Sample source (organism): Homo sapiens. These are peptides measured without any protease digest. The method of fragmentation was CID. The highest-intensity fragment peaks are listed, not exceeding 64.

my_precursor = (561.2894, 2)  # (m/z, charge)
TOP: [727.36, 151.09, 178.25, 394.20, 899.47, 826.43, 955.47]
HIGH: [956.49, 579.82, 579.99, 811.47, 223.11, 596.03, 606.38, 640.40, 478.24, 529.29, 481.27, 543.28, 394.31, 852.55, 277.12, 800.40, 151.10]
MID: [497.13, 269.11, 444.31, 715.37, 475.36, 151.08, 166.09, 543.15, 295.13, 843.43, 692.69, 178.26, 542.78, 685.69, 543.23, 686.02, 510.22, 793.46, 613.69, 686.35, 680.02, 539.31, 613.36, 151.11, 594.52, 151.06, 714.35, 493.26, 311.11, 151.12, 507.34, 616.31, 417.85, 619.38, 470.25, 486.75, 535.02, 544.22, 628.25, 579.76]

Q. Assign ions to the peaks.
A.
- 166.09: y1 +F
- 223.11: y2 +G
- 811.47: y7
- 311.11: b2 +M[+15.9949]Y
- 800.40: b6
- 899.47: b7 +V
- 956.49: b8 +G
- 793.46: y7-H2O
- 529.29: precursor-CH4SO++

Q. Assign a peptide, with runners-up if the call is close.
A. M[+15.9949]YTKLFVGF (99%)

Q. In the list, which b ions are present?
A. b2, b6, b7 and b8.